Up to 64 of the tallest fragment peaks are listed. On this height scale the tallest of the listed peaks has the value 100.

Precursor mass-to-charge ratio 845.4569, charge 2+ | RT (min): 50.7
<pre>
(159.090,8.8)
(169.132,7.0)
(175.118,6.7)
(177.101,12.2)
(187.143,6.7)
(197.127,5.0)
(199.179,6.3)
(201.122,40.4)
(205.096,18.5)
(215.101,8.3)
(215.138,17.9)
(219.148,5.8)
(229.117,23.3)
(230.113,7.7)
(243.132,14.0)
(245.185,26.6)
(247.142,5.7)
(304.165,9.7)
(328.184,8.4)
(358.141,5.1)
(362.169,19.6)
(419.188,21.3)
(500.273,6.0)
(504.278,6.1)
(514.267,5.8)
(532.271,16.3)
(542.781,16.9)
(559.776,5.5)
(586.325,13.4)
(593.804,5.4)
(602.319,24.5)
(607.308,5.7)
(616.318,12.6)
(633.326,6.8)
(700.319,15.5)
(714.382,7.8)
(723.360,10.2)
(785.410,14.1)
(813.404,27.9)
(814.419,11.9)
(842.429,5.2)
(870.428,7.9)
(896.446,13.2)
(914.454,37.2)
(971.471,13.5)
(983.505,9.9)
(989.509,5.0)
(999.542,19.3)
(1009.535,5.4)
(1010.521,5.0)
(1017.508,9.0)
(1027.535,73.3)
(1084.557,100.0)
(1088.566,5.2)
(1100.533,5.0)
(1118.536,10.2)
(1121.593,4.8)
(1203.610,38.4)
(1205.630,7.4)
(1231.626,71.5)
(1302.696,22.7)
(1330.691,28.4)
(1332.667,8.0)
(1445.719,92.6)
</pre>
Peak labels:
| m/z | ion |
|---|---|
| 177.101 | int. GF-CO |
| 201.122 | int. DI-CO |
| 205.096 | int. GF |
| 215.101 | int. VD |
| 215.138 | a2+ |
| 219.148 | int. FV-CO |
| 229.117 | int. DI |
| 243.132 | b2+ |
| 245.185 | y2+ |
| 247.142 | int. FV |
| 304.165 | int. GFV |
| 328.184 | int. VDL |
| 362.169 | int. FVD |
| 419.188 | int. GFVD |
| 514.267 | b9++ |
| 542.781 | b10++ |
| 607.308 | b11-H2O++ |
| 616.318 | b11++ |
| 700.319 | b6+ |
| 723.360 | b13++ |
| 785.410 | a7+ |
| 813.404 | b7+ |
| 896.446 | b8-H2O+ |
| 914.454 | b8+ |
| 999.542 | a9+ |
| 1027.535 | b9+ |
| 1084.557 | b10+ |
| 1231.626 | b11+ |
| 1302.696 | a12+ |
| 1330.691 | b12+ |
| 1445.719 | b13+ |
Candidate: LEGERDITLGFVDLL
Chance of being right: 99%
Modifications: none
Formula: C76H124N18O25
Mass error: +0.4 ppm
Explained intensity: 73%
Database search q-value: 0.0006
Precursor neutral mass: 1688.899 Da
Specificity: one end was not made by the enzyme

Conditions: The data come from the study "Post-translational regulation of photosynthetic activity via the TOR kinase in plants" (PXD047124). The sample was obtained from Nicotiana benthamiana. Recorded for this sample: material: leaf; treatment: vehicle (DMSO). The digestion used trypsin. Instrument: Q Exactive; fragmentation: HCD.